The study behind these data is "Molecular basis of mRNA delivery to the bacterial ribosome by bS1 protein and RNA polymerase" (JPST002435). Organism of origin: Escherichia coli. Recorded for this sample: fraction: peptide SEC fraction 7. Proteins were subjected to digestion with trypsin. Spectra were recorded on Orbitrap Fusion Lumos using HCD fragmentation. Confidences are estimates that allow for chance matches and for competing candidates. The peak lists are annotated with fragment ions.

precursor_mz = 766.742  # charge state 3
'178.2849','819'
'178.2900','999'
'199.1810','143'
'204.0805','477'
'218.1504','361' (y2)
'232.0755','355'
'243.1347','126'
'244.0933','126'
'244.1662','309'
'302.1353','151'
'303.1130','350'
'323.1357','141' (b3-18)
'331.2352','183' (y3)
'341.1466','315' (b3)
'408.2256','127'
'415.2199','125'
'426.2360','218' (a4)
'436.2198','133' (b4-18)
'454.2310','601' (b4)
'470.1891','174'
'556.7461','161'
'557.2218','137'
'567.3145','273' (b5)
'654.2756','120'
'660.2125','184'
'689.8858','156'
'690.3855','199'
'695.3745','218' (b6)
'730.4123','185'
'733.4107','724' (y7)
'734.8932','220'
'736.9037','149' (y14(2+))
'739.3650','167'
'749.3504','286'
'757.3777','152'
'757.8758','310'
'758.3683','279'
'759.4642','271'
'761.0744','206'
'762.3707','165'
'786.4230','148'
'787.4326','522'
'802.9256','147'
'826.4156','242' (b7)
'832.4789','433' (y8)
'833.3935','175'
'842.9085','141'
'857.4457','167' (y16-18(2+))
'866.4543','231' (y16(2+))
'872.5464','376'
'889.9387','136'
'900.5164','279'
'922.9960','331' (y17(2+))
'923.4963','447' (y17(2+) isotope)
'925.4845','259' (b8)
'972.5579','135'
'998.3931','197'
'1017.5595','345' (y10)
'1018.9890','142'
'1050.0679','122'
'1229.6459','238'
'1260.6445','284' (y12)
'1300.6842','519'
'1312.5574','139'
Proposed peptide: [Gln->pyro-Glu]-QQTILQMVIDQGQVSVTDLAK (confident, 99%)
Molecular formula: C99H168N26O34S
Calculated mass: 2297.1937 Da
Share of listed intensity explained: 36%
Probable co-eluting peptide: TAELLLEVNLGATAIGTGLNTPK, charge 3, m/z 766.10; its peaks: y2 at 244.1662, b3 at 302.1353, b4 at 415.2199, y7 at 730.4123, y8 at 787.4326, y9 at 900.5164